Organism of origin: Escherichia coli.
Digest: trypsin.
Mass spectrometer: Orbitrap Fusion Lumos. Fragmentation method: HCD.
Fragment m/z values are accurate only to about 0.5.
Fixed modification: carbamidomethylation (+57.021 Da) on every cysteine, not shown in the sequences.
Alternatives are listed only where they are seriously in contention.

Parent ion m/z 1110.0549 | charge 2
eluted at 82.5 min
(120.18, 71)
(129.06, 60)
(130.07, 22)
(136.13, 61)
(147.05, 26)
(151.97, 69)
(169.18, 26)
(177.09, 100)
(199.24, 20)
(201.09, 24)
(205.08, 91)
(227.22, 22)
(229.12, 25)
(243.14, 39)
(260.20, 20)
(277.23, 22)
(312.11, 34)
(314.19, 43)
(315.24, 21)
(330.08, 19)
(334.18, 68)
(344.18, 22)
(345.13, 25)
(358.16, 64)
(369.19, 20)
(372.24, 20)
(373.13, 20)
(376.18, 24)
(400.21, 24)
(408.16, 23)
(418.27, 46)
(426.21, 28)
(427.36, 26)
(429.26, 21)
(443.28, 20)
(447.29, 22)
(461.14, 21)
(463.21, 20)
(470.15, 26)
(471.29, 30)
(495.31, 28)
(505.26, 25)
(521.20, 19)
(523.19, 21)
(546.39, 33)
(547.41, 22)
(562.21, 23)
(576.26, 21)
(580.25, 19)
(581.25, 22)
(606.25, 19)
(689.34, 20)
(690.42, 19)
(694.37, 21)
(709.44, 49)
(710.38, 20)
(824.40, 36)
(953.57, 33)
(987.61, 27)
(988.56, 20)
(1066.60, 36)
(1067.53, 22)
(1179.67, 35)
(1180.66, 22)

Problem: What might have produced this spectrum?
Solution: {"GFEMDFAELLLEDYKASLK": "99%"}

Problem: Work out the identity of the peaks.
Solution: 177.09 is a2 | 205.08 is b2 | 120.18 is imm(F) | 334.18 is b3 | 136.13 is imm(Y) | 129.06 is y1-H2O | 709.44 is y6 | 418.27 is y4 | 243.14 is y2-NH3 | 824.40 is y7 | 1066.60 is y9 | 1179.67 is y10 | 953.57 is y8 | 546.39 is y5 | 147.05 is y1 | 562.21 is b5-H2O | 1180.66 is y10+i | 1067.53 is y9+i | 710.38 is y6+i | 260.20 is y2 | 580.25 is b5

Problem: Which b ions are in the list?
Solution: b2, b3 and b5.

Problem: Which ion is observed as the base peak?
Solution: m/z 177.09 = a2; the first 2 residues (GF), charge 1+, minus CO.

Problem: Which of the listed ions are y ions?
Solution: y1, y2, y4, y5, y6, y7, y8, y9 and y10.